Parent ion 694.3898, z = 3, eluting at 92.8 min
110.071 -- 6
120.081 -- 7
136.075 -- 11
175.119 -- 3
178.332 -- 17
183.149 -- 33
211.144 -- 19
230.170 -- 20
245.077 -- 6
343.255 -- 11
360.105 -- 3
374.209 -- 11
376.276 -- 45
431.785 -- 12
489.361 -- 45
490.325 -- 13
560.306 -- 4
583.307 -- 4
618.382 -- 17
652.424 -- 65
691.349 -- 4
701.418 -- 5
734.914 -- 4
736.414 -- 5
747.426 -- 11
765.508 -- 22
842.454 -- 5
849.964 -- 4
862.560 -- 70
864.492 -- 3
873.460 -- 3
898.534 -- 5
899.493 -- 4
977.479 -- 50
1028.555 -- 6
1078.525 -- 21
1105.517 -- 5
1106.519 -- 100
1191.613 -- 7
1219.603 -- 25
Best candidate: [TMT6plex]-LFQEDDEIPLYLK[TMT6plex]
Estimated probability: 99%
Chemical formula: C92[13C]8H155N17[15N]2O28; Precursor error: -1.1 ppm; Intensity explained: 88%; Bond coverage: 11 of 12; From protein: Cytochrome c oxidase subunit 7A2, mitochondrial (COX7A2, P14406); Protein positions: 34-46
Identified fragments:
y1 376.276
y2 489.361
y3 652.424
y4 765.508
y5 862.560
y5²⁺ 431.785
b1 343.255
b2 490.325
b3 618.382
b4 747.426
b6 977.479
b7 1106.519
b8 1219.603
a7 1078.525
a8 1191.613
IP-CO internal 183.149
IP internal 211.144
ED internal 245.077
EDD internal 360.105
PLY internal 374.209
immonium F 120.081
immonium Y 136.075
cleaved tag 230.170

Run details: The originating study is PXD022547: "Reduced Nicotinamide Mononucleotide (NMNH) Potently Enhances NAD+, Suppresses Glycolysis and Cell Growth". Biological source: Homo sapiens. Conditions of this sample: material: cultured cells. Protease: trypsin. Precursors were fragmented using HCD; instrument: Orbitrap Fusion Lumos.